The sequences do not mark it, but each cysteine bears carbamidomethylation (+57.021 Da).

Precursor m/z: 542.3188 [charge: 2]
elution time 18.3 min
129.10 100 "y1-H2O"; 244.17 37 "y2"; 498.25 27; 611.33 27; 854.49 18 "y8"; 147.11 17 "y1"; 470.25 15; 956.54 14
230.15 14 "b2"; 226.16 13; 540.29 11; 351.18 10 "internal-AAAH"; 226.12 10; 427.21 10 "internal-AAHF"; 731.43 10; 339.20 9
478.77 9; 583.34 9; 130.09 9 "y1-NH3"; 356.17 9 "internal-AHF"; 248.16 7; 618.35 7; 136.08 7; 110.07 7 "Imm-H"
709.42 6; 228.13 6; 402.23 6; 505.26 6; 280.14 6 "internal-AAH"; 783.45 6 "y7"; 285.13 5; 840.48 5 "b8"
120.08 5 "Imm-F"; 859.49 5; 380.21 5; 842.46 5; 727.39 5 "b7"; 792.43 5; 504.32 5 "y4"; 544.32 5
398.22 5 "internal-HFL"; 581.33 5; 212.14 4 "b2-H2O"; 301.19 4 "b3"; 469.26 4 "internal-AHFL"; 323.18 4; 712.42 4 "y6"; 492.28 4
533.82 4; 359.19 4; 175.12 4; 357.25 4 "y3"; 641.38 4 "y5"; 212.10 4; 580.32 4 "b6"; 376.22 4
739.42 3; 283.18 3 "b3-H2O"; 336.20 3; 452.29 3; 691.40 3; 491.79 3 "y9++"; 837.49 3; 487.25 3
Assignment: TKAAAHFLPK
Est. probability: 99%
Other contenders: none
Modified residues: none
Chemical formula: C51H82N14O12
Calculated monoisotopic mass: 1082.6237 Da
Matched intensity: 52%
Cleavages seen: 9 of 9
Neutral mass: 1082.623 Da
Order taken from the database: none
Further peaks fit a co-eluting peptide: KPQLLEQTK (2+, m/z 542.82): b2 226.16, y2 248.16, y3 376.22, y5 618.35, y6 731.43, b7 837.49, y7 859.49, y8 956.54

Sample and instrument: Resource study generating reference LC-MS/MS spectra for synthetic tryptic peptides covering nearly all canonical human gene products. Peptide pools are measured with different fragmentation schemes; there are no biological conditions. Sample details: run type: standard. The fragmentation method was HCD. No biological sample was used; the peptides were synthesised.